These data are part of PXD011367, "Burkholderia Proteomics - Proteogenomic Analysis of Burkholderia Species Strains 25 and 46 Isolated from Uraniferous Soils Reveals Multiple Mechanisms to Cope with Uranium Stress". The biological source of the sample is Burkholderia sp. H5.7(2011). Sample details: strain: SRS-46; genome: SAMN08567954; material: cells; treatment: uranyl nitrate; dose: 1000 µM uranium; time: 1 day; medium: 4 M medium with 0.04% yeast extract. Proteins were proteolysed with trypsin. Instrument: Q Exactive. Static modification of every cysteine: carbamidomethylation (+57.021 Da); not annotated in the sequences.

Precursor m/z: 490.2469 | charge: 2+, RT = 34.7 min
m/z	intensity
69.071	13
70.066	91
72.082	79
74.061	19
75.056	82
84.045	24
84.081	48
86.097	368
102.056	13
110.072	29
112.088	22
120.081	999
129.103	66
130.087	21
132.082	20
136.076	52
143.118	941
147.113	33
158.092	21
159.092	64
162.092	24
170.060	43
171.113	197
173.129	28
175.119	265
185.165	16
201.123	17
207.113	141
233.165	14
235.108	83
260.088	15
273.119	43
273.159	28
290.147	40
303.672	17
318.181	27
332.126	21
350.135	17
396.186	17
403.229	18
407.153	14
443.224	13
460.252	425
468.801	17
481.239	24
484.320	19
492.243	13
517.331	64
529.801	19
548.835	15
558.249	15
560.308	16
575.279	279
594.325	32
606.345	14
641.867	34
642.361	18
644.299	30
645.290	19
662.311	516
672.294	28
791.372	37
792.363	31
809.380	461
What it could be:
1) GIFSDGIDR, 99%
Modified residues: none | Theoretical neutral mass: 978.4771 Da | Precursor error: +2.2 ppm | Matched intensity: 81% | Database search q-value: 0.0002 | Measured neutral mass: 978.479 Da
Peak annotations:
  175.119 y1+ +R
  290.147 y2+ +D
  403.229 y3+ +I
  460.252 y4+ +G
  575.279 y5+ +D
  662.311 y6+ +S
  809.380 y7+ +F
  171.113 b2+ +GI
  318.181 b3+ +F
  158.092 y1-NH3+
  273.119 y2-NH3+
  443.224 y4-NH3+
  558.249 y5-NH3+
  644.299 y6-H2O+
  645.290 y6-NH3+
  791.372 y7-H2O+
  396.186 y7-H2O++
  143.118 a2+
  481.239 prec-H2O++
  207.113 int(FS-CO)
  235.108 int(FS)
  260.088 int(SDG)
  332.126 int(FSD-H2O)
  350.135 int(FSD)
  86.097 imm. L/I
  112.088 imm. R-NH3
  120.081 imm. F